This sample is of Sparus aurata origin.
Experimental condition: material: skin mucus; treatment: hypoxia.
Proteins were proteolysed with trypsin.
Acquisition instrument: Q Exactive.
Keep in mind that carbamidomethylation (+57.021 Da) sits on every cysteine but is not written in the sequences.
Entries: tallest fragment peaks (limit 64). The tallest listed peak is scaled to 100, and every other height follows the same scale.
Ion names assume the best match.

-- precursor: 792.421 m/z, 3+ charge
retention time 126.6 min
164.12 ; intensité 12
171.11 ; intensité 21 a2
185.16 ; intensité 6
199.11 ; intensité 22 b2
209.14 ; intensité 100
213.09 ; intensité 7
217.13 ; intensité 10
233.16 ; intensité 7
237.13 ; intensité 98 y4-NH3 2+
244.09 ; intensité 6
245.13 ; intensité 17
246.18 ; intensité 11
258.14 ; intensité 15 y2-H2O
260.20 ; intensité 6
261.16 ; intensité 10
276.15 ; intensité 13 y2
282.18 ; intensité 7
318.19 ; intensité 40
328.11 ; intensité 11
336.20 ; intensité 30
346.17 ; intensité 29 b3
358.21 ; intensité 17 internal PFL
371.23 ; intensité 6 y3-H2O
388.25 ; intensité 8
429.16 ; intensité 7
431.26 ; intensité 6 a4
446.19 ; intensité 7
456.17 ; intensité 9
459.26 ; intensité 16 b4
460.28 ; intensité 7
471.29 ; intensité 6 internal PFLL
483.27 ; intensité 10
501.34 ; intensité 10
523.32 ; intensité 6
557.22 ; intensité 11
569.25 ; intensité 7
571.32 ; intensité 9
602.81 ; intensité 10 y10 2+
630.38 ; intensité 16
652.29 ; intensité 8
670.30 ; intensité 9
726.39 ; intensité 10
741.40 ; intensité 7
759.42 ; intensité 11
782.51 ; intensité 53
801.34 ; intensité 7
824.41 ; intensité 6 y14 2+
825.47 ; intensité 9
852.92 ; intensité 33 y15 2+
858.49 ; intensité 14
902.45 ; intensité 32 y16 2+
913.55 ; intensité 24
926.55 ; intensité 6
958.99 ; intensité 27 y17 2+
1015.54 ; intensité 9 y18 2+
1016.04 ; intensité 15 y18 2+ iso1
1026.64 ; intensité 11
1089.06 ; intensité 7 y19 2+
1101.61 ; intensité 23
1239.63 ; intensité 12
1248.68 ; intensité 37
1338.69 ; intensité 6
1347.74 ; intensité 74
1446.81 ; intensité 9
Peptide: TPFLLVGTQVDLREDSNTIEK
Match confidence: highly likely, 90%
Molecular formula: C104H171N27O36
Matched intensity: 35%
Bonds covered: 8 of 20
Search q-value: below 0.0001
Source protein: Cell division control protein 42 homolog (cdc42l, A0A671YAL5)
Species: Sparus aurata
Measured neutral mass: 2374.241 Da
Order not fixed by the main ion series: T1-P2, T8-D11, L12-I19, E20-K21